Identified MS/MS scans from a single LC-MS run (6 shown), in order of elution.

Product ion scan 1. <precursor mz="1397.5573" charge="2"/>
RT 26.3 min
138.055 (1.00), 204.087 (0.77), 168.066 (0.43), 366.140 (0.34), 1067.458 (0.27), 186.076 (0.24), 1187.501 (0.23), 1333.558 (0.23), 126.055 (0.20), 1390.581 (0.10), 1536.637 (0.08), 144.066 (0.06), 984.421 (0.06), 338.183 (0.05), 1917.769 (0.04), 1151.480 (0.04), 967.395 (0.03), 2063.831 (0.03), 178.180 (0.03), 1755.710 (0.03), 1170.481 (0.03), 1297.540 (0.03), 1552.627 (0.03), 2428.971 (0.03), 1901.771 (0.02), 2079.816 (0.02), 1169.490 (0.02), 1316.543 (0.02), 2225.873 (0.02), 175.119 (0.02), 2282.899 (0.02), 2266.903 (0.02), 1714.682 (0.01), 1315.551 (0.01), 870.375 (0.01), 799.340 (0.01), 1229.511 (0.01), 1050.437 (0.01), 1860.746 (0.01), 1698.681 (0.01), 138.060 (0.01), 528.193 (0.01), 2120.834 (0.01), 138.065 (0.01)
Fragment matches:
y1: 175.119
y2: 338.183
y6: 799.340
y7: 870.375
HexNAc fragment oxonium: 138.055
HexNAc fragment oxonium: 144.066
HexNAc-2H2O oxonium: 168.066
HexNAc-H2O oxonium: 186.076
HexNAc oxonium: 204.087
HexHexNAc oxonium: 366.140
Hex2HexNAc oxonium: 528.193
Y0: 984.421
Y1: 1187.501
Y1+Fuc: 1333.558
Y2: 1390.581
Y2+Fuc: 1536.637
Y3: 1552.627
Y4: 1714.682
Leading candidate: NASNMEYR carrying about 1810 Da of N-glycan of unsettled composition (prob. 0.90)

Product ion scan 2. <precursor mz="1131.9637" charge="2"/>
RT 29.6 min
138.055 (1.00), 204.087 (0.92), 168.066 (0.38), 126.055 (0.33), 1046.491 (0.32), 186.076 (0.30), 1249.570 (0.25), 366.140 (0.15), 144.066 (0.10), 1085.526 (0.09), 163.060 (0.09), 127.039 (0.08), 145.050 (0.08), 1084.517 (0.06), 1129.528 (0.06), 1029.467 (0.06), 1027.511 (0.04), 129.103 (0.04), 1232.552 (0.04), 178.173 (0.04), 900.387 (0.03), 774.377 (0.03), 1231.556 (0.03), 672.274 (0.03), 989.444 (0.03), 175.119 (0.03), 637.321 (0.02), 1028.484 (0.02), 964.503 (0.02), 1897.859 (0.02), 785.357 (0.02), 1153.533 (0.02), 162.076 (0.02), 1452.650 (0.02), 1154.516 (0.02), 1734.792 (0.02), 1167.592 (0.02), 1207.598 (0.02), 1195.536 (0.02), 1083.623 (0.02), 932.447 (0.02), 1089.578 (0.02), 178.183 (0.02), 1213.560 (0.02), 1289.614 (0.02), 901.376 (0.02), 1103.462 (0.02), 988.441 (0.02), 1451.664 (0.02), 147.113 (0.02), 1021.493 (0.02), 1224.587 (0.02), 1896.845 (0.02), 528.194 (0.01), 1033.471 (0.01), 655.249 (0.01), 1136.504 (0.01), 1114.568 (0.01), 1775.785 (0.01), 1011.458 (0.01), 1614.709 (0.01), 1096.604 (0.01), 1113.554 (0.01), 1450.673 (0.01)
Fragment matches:
y1: 147.113
y5: 637.321
y6: 774.377
y8: 932.447
b6: 672.274
b7: 785.357
b8: 900.387
y1-H2O: 129.103
b6-NH3: 655.249
HexNAc fragment oxonium: 138.055
HexNAc fragment oxonium: 144.066
HexNAc-2H2O oxonium: 168.066
HexNAc-H2O oxonium: 186.076
HexNAc oxonium: 204.087
HexHexNAc oxonium: 366.140
Hex2HexNAc oxonium: 528.194
Y0: 1046.491
Y1: 1249.570
Y2: 1452.650
Y3: 1614.709
Leading candidate: N[+1216.4229]GTHFDIDK (prob. 0.90)

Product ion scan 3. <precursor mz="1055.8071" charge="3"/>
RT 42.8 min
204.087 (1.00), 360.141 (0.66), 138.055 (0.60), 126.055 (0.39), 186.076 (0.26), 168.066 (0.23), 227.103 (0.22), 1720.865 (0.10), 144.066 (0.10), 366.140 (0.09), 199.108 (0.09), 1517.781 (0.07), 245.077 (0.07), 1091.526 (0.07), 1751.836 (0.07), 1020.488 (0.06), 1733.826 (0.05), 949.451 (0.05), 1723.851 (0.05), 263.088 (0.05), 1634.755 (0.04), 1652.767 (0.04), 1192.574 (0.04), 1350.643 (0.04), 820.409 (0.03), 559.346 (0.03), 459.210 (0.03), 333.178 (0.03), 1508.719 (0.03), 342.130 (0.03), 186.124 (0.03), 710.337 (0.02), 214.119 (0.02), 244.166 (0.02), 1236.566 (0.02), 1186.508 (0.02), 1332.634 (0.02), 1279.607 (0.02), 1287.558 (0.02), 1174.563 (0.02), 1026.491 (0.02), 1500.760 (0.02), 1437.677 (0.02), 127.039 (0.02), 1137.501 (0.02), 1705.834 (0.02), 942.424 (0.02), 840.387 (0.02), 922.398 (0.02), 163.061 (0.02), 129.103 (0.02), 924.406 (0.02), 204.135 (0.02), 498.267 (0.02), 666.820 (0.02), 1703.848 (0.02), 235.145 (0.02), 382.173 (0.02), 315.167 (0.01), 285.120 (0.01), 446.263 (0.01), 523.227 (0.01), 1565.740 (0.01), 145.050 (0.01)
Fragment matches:
y2: 204.135
y3: 333.178
y4: 446.263
y5: 559.346
b2: 214.119
y1-H2O: 129.103
b9-NH3: 942.424
a2: 186.124
a3: 315.167
HexNAc fragment oxonium: 138.055
HexNAc fragment oxonium: 144.066
HexNAc-2H2O oxonium: 168.066
HexNAc-H2O oxonium: 186.076
HexNAc oxonium: 204.087
HexHexNAc oxonium: 366.140
Y0: 1517.781
Y1: 1720.865
Leading candidate: NVETNNSTVLIEGK, glycosylated (about 1648 Da of glycan, composition uncertain) (prob. 0.90)

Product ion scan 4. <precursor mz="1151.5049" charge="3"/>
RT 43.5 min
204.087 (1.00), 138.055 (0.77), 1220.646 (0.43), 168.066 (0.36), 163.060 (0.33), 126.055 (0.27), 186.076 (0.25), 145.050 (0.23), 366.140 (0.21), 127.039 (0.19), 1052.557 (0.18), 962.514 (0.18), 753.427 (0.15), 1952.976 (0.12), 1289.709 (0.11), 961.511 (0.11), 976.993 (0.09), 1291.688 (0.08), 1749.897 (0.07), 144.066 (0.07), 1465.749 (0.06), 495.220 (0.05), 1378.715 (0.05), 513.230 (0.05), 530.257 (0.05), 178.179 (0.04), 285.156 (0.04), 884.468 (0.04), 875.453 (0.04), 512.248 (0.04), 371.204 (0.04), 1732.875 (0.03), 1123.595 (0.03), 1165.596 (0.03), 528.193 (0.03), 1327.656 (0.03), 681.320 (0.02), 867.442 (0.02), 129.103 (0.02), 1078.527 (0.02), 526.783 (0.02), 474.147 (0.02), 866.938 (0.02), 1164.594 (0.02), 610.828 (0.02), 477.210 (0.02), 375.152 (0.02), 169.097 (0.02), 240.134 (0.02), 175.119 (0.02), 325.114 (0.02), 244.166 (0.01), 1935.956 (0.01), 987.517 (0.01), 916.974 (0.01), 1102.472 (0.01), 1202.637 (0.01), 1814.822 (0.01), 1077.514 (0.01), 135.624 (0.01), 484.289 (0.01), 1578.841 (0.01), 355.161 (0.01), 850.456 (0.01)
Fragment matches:
y3: 371.204
y4: 484.289
y7: 753.427
y8: 884.468
y10: 1052.557
y10^2: 526.783
y11: 1123.595
y12: 1220.646
y12^2: 610.828
y13: 1291.688
y14: 1378.715
y15: 1465.749
y16: 1578.841
b3: 285.156
b6: 530.257
y1-H2O: 129.103
y8-NH3: 867.442
y12-H2O: 1202.637
b4-NH3: 355.161
b6-H2O: 512.248
b6-NH3: 513.230
b8-NH3: 681.320
b12-NH3: 1077.514
HexNAc fragment oxonium: 138.055
HexNAc fragment oxonium: 144.066
HexNAc-2H2O oxonium: 168.066
HexNAc-H2O oxonium: 186.076
HexNAc oxonium: 204.087
HexHexNAc oxonium: 366.140
Hex2HexNAc oxonium: 528.193
Y0^2: 875.453
Y1^2: 976.993
Y2^2: 1078.527
Y0: 1749.897
Y1: 1952.976
AP internal: 169.097
APA internal: 240.134
Leading candidate: GN[+1702.5813]LSSAPAPAMPTALHSK (prob. 0.90)

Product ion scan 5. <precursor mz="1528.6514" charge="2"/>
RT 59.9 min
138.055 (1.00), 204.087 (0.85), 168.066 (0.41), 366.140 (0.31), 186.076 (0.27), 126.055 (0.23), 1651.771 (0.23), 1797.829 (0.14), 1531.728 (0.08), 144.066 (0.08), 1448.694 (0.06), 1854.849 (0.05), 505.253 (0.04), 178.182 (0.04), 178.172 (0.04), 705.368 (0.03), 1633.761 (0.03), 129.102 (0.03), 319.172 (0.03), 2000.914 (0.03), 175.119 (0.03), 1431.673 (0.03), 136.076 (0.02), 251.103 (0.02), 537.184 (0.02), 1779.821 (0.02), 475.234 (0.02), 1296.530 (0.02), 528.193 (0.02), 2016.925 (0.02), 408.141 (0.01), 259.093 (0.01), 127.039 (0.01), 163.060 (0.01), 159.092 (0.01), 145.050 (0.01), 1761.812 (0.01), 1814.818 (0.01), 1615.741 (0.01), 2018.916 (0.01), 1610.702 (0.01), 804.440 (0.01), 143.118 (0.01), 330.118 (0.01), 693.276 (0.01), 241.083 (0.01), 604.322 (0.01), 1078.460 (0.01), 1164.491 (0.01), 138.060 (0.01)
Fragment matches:
y1: 175.119
y3: 319.172
y4: 505.253
y5: 604.322
y6: 705.368
y7: 804.440
HexNAc fragment oxonium: 138.055
HexNAc fragment oxonium: 144.066
HexNAc-2H2O oxonium: 168.066
HexNAc-H2O oxonium: 186.076
HexNAc oxonium: 204.087
HexHexNAc oxonium: 366.140
Hex2HexNAc oxonium: 528.193
Y0: 1448.694
Y1: 1651.771
Y1+Fuc: 1797.829
Y2: 1854.849
Y2+Fuc: 2000.914
imm W: 159.092
Leading candidate: ETWNN[+1606.5867]VTVWGSR selected as M+1 (prob. 0.90)

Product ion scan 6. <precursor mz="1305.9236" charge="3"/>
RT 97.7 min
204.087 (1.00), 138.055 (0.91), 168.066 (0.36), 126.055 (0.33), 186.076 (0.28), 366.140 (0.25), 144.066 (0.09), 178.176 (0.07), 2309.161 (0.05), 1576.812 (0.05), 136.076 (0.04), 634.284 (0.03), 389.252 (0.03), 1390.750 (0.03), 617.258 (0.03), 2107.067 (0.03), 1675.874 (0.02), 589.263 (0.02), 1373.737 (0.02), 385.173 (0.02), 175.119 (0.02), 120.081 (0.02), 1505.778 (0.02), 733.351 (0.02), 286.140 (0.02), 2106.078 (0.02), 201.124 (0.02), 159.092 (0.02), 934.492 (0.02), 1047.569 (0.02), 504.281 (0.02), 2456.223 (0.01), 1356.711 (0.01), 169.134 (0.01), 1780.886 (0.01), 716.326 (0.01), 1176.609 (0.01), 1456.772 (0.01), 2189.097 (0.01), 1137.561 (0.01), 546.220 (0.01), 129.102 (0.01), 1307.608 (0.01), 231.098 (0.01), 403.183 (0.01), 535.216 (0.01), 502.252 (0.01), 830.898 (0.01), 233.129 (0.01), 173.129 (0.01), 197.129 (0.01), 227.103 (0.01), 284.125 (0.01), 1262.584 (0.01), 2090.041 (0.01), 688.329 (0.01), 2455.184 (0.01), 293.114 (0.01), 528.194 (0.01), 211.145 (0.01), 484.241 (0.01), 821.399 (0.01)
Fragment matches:
y1: 175.119
y3: 389.252
y4: 504.281
y12: 1373.737
b3: 286.140
b6: 634.284
b7: 733.351
b12: 1262.584
y12-NH3: 1356.711
b5-NH3: 546.220
b6-NH3: 617.258
b7-NH3: 716.326
a2: 129.102
HexNAc fragment oxonium: 138.055
HexNAc fragment oxonium: 144.066
HexNAc-2H2O oxonium: 168.066
HexNAc-H2O oxonium: 186.076
HexNAc oxonium: 204.087
HexHexNAc oxonium: 366.140
Hex2HexNAc oxonium: 528.194
Y0: 2106.078
Y1: 2309.161
EY internal: 293.114
imm Y: 136.076
Y0 13C: 2107.067
Leading candidate: VGEYNAVADTLEIIN[+1809.6661]DTIR (prob. 0.90)

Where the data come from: The digest was prepared with trypsin. The instrument in this experiment was Orbitrap Fusion Lumos; ions were fragmented by HCD.